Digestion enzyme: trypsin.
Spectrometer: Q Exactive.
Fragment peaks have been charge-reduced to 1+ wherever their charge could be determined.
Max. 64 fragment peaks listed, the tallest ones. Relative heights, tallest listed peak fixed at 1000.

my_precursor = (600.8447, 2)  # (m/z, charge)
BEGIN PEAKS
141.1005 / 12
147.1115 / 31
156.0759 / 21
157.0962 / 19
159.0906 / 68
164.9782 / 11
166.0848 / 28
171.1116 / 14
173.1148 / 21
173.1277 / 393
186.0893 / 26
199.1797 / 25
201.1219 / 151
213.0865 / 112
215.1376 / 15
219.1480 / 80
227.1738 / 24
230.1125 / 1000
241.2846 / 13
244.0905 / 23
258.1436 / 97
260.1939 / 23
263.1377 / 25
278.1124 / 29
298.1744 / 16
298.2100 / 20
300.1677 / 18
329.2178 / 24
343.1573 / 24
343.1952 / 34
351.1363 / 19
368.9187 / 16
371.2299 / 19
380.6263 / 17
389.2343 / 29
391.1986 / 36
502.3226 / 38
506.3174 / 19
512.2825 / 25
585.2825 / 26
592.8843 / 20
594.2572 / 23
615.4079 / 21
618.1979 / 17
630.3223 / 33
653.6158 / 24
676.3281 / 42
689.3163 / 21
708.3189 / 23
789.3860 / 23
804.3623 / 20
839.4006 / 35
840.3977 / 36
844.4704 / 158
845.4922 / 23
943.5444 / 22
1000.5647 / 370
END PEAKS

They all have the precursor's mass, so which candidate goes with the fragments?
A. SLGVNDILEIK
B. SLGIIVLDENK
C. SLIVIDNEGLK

Option: A; peptide: SLGVNDILEIK. Looking at matched b and y ions, we get 10 for A, 6 for B and 4 for C.

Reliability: 99%
Peak identities: y1 147.1115; y2 260.1939; y3 389.2343; y4 502.3226; y5 615.4079; y7 844.4704; y8 943.5444; y9 1000.5647; b2 201.1219; b3 258.1436; y3-H2O 371.2299; a2 173.1277; NDI internal 343.1573